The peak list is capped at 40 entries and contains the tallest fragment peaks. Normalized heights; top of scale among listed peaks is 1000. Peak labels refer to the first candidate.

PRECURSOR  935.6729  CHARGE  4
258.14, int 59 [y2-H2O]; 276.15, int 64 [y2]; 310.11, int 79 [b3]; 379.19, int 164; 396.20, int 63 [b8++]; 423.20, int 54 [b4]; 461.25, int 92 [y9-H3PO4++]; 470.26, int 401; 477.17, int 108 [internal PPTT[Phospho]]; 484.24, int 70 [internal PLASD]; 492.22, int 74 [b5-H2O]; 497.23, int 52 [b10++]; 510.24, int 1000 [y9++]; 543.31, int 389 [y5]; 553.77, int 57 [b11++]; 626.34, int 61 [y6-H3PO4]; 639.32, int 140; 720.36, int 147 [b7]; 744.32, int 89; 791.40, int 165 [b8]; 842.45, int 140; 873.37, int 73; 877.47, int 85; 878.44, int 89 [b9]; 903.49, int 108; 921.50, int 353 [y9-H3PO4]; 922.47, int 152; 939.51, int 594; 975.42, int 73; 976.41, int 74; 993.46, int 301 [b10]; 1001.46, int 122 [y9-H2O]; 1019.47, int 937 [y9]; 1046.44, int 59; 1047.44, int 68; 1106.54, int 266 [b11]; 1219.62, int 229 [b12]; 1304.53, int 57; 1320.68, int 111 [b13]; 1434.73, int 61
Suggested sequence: GHDLSPLASDILTNTSGSM[Oxidation]DEGDDYLPPTT[Phospho]PAVEK (50%); else GHDLSPLASDILTNTSGSM[Oxidation]DEGDDY[Phospho]LPPTTPAVEK (10%); else GHDLSPLASDILTNTS[Phospho]GSM[Oxidation]DEGDDYLPPTTPAVEK (10%); else GHDLSPLASDILTNTSGS[Phospho]M[Oxidation]DEGDDYLPPTTPAVEK (10%)
Measured neutral mass: 3738.662 Da

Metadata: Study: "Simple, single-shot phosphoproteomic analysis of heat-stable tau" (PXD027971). Organisms in this study: Macaca mulatta and Rattus norvegicus. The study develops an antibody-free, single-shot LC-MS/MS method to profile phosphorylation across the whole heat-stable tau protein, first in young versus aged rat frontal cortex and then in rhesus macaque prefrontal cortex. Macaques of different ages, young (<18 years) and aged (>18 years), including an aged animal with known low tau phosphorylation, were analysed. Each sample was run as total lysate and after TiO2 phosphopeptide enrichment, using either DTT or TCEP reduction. Enzyme used for proteolysis: trypsin. Instrument of acquisition: Q Exactive.